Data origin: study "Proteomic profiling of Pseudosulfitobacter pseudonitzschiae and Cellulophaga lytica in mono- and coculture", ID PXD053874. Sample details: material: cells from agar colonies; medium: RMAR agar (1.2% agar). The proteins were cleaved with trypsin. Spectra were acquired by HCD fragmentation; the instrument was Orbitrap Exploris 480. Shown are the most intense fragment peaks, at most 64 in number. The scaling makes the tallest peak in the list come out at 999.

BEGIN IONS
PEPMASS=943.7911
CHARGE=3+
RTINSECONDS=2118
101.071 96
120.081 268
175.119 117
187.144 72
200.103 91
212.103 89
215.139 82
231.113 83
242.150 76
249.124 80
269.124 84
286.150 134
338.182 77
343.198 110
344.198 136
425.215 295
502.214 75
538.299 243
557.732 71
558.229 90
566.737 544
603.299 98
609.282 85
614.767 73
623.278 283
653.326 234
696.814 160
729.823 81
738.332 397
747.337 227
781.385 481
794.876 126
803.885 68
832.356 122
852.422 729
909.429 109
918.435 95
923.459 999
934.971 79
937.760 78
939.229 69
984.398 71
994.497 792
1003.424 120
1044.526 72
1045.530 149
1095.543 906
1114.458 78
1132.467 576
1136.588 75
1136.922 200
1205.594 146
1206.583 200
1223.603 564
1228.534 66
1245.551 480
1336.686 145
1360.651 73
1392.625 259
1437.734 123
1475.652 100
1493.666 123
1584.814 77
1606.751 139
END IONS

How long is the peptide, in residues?
25 residues.

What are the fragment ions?
175.119	y1
338.182	y2
425.215	y3
538.299	y4
653.326	y5
781.385	y6
852.422	y7
923.459	y8
994.497	y9
1095.543	y10
1223.603	y11
1336.686	y12
1437.734	y13
1584.814	y14
286.150	b2
832.356	b7
1003.424	b9
502.214	b9^2
1132.467	b10
566.737	b10^2
1245.551	b11
623.278	b11^2
1392.625	b12
696.814	b12^2
1493.666	b13
747.337	b13^2
1606.751	b14
803.885	b14^2
918.435	b16^2
1205.594	y11-H2O
1206.583	y11-NH3
269.124	b2-NH3
1114.458	b10-H2O
557.732	b10-H2O^2
558.229	b10-NH3^2
1228.534	b11-NH3
614.767	b11-NH3^2
1475.652	b13-H2O
738.332	b13-H2O^2
794.876	b14-H2O^2
909.429	b16-H2O^2
187.144	TL-CO internal
200.103	AQ internal
215.139	TL internal
231.113	FT-H2O internal
242.150	LQ internal
249.124	FT internal
343.198	TLQ internal
101.071	Q immonium
120.081	F immonium

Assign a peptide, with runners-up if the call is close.
- ERPYGNDGNEIFTLQTAAAQDISYR [0.99]

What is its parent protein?
TonB-dependent receptor plug (Celly_0703, F0RBS1, Cellulophaga lytica), residues 336 to 360.

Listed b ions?
b2, b7, b9, b10, b11, b12, b13, b14 and b16.

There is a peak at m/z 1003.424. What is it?
m/z 1003.424 corresponds to b9, i.e. the first 9 residues (ERPYGNDGN), charge 1+.